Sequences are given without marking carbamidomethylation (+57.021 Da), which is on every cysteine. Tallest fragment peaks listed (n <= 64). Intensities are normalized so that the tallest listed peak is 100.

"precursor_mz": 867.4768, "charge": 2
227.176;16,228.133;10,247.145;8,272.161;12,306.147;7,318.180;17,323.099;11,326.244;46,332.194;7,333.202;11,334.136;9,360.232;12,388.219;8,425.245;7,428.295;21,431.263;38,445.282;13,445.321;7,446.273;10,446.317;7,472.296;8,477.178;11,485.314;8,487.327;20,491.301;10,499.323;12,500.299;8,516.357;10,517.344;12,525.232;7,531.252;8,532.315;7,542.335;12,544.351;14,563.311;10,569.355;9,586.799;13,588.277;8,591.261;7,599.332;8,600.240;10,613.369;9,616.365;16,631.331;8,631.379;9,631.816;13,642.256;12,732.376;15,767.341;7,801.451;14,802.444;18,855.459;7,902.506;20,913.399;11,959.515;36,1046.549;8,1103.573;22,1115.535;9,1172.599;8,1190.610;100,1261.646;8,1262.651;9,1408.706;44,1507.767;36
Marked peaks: {"b2": 227.176, "int. NI": 228.133, "int. VF": 247.145, "int. FAS": 306.147, "int. VFA": 318.180, "b3": 326.244, "int. IVF": 360.232, "int. IVFA": 431.263, "y4": 487.327, "a5": 516.357, "b5": 544.351, "y12-H2O²⁺": 586.799, "y5-NH3": 599.332, "b6-H2O": 613.369, "y5": 616.365, "y13²⁺": 631.331, "b6": 631.379, "y7": 801.451, "y8": 902.506, "y9": 959.515, "y10": 1046.549, "y11": 1103.573, "y12-H2O": 1172.599, "y12": 1190.610, "y13": 1261.646, "y13 M+1": 1262.651, "y14": 1408.706, "y15": 1507.767}
Possible sequences:
#1 IIVFASGSGTNAENIIK [confident]
Chemical formula: C77H128N20O25
Calculated mass: 1732.9359 Da
Precursor mass error: +1.8 ppm
Bonds covered: 11 of 16
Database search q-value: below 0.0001
From protein: Phosphoribosylglycinamide formyltransferase (purN, A0A1M5HCP1)
Protein positions: 4-20
Organism: Flavobacterium johnsoniae
Measured neutral mass: 1732.939 Da
Stretches of unproven order: N11-A12, N14-K17

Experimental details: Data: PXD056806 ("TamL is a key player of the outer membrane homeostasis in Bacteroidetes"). The specimen is from Flavobacterium johnsoniae. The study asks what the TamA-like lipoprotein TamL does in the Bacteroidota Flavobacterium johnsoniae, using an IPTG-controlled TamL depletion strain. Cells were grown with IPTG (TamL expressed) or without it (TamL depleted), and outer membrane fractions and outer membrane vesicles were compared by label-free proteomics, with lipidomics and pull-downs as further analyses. The sample: medium: CYE medium. Proteolysis was carried out with trypsin. For these measurements the instrument was timsTOF Pro.